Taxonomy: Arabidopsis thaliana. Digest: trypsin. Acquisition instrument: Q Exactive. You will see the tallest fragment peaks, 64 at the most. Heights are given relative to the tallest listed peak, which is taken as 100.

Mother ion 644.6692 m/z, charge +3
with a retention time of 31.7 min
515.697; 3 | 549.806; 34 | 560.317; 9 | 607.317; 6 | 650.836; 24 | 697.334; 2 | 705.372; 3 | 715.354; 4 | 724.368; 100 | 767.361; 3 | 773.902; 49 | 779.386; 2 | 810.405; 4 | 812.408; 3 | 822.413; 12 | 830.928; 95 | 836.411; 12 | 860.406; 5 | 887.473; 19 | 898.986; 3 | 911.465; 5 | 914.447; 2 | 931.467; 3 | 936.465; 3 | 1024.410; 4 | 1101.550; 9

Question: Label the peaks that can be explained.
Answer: y5+ = 560.32 | y10++ = 549.81 | y11++ = 607.32 | y12++ = 650.84 | y13++ = 724.37 | y14++ = 773.90 | y15++ = 830.93 | y16++ = 887.47 | b15++ = 779.39 | y8-NH3+ = 911.47 | y13-H2O++ = 715.35 | y15-NH3++ = 822.41

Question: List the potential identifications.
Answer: ASINVFSDGIRPDNALSR - confident, 99%

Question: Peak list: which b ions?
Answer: b15.

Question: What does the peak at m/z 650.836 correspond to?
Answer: The peak at m/z 650.836 is assigned to y12++, which represents the last 12 residues (SDGIRPDNALSR), charge 2+.

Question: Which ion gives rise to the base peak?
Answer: The m/z 724.368 peak is y13++, meaning the last 13 residues (FSDGIRPDNALSR), charge 2+.

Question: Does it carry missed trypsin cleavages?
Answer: No.